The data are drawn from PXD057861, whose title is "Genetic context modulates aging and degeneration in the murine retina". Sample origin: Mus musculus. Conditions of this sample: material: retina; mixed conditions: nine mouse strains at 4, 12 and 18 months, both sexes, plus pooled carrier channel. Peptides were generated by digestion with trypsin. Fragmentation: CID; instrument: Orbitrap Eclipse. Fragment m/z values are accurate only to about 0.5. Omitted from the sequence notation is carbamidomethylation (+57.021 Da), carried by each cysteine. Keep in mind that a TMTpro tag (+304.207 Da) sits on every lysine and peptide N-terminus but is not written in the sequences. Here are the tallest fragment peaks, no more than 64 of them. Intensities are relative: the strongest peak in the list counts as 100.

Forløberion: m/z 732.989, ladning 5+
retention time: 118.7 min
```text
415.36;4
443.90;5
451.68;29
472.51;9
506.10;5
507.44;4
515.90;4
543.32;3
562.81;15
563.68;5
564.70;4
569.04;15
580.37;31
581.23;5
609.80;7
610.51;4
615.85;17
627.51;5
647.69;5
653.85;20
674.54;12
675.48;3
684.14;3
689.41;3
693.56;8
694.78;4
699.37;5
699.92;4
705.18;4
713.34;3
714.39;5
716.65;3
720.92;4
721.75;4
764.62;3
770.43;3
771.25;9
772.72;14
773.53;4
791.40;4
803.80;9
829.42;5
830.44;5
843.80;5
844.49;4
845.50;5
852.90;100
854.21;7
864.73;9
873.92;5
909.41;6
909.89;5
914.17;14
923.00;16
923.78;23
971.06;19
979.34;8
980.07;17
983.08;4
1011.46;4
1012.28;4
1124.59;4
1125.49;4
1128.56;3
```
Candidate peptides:
1. SLGPLGGGGQTWEGSGVLPCVGTPAEQALEK | 0.90
Modifications: only the fixed ones | Elemental formula: C148[13C]14H260N38[15N]4O51S | Bond coverage: 9 of 30 | Measured neutral mass: 3659.909 Da | Residues the ladder does not order: S1-L5, G9-V17, P19-V21, G22-Q27
Annotated peaks:
```text
415.36;4 ?
443.90;5 ?
451.68;29 y(1)
472.51;9 b(8)++
506.10;5 ?
507.44;4 ?
515.90;4 ?
543.32;3 ?
562.81;15 ?
563.68;5 ?
564.70;4 ?
569.04;15 ?
580.37;31 y(2)
581.23;5 y(2) isotope
609.80;7 ?
610.51;4 ?
615.85;17 ?
627.51;5 ?
647.69;5 ?
653.85;20 ?
674.54;12 y(10)++
675.48;3 ?
684.14;3 ?
689.41;3 ?
693.56;8 y(3)
694.78;4 ?
699.37;5 ?
699.92;4 ?
705.18;4 ?
713.34;3 ?
714.39;5 ?
716.65;3 ?
720.92;4 ?
721.75;4 ?
764.62;3 y(4)
770.43;3 ?
771.25;9 ?
772.72;14 b(5)
773.53;4 b(5) isotope
791.40;4 ?
803.80;9 ?
829.42;5 ?
830.44;5 ?
843.80;5 ?
844.49;4 ?
845.50;5 ?
852.90;100 y(13)++
854.21;7 ?
864.73;9 b(16)-H2O++
873.92;5 ?
909.41;6 ?
909.89;5 ?
914.17;14 b(17)-H2O++
923.00;16 b(17)++
923.78;23 ?
971.06;19 ?
979.34;8 ?
980.07;17 ?
983.08;4 ?
1011.46;4 ?
1012.28;4 ?
1124.59;4 ?
1125.49;4 ?
1128.56;3 ?
```